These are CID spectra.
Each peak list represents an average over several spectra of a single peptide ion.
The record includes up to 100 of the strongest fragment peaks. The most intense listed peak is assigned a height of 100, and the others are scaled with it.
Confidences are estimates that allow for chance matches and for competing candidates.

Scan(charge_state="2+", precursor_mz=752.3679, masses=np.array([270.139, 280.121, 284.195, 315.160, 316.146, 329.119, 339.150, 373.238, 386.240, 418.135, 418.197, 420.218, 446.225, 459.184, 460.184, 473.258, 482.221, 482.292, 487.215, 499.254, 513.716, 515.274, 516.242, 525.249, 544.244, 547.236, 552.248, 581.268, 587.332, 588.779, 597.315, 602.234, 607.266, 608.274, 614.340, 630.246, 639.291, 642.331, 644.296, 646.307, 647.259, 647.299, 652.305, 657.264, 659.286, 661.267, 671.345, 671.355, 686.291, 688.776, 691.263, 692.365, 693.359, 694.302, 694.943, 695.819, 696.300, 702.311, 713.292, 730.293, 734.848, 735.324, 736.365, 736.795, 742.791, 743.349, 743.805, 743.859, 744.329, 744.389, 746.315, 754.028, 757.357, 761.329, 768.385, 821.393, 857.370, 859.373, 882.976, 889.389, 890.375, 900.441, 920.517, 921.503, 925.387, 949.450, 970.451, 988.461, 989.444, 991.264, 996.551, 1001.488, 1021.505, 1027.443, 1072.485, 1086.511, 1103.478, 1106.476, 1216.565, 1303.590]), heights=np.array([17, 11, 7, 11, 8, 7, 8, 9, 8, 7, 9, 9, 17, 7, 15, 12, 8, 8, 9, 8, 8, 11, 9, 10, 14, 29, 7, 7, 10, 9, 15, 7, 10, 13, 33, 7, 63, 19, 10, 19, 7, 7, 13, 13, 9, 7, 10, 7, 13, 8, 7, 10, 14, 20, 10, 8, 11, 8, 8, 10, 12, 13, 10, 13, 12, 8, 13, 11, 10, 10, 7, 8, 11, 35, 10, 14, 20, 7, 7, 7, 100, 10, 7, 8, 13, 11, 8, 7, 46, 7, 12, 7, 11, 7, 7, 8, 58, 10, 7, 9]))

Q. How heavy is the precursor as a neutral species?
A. The value is 1502.721 Da, the product of (m/z − 1.00728) and 2.

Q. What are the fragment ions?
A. 418.197 y3, 547.236 y4, 646.307 y5, 761.329 y6, 890.375 y7, 989.444 y8, 1103.478 y9, 552.248 y9 2+, 1216.565 y10, 1303.590 y11, 652.305 y11 2+, 695.819 y12 2+, 515.274 b5, 614.340 b6, 1086.511 b10, 270.139 b3-H2O, 597.315 b6-NH3, 743.349 precursor-H2O 2+, 315.160 int. SIN, 743.859 precursor-H2O 2+ isotope

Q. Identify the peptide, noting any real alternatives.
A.
* LSSINVEN[+0.9840]VEENR (high, 99%)

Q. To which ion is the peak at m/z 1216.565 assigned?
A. At m/z 1216.565: y10, corresponding to the last 10 residues (INVENVEENR), charge 1+.

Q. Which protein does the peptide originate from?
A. Fructose-bisphosphate aldolase, cytoplasmic isozyme (P08440), residues 40 to 52.

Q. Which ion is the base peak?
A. m/z: 890.375 | Ion: y7 | Description: the last 7 residues (ENVEENR), charge 1+